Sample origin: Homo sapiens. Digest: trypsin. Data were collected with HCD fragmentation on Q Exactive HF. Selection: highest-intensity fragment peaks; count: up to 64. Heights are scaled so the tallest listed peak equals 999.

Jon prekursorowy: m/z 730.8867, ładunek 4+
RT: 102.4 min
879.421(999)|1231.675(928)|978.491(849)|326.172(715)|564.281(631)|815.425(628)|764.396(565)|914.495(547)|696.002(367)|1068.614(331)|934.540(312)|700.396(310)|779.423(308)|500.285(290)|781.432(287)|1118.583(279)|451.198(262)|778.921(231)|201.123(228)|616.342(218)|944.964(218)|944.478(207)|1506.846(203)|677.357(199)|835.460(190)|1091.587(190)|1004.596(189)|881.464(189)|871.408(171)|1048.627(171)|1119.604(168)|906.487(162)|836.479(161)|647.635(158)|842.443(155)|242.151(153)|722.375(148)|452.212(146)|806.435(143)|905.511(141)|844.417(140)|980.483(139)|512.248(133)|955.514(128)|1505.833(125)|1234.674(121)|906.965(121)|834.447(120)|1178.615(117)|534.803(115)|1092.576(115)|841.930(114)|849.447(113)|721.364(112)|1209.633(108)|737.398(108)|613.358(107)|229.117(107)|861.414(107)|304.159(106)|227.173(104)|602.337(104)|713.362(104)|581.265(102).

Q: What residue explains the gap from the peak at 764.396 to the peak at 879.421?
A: The interval measures 115.025 and matches aspartate (D), residue mass 115.027.

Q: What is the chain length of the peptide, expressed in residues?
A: It has 25 residues.

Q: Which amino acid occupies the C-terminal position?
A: R (arginine).

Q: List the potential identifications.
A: IPTAKPELFAYPLDWSIVDSILM[Oxidation]ER, 99%

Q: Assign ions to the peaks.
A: 201.12: int(SI), 227.17: int(IL), 229.12: int(LD), 304.16: y(2), 326.17: int(PLD), 451.20: y(3), 500.29: y(4)-CH4SO, 512.25: int(PLDW), 534.80: b(10) 2+, 564.28: y(4), 616.34: b(11) 2+, 677.36: y(5), 700.40: y(6)-CH4SO, 764.40: y(6), 778.92: b(14) 2+, 779.42: b(14) 2+ 13C, 815.43: y(7)-CH4SO, 861.41: y(7)-H2O, 879.42: y(7), 906.49: b(16)-H2O 2+, 906.97: b(16)-NH3 2+, 914.50: y(8)-CH4SO, 978.49: y(8), 1068.61: b(10), 1091.59: y(9), 1092.58: y(18) 2+, 1178.62: y(10), 1231.68: b(11)

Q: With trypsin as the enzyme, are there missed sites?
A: There are none.

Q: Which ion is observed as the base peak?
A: The ion y(7) accounts for m/z 879.421: the last 7 residues (DSILMER), charge 1+.

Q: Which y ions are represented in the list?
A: y2, y3, y4, y5, y6, y7, y8, y9, y10 and y18.

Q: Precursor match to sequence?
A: The error is +2.9 ppm relative to the theoretical m/z of 730.8846.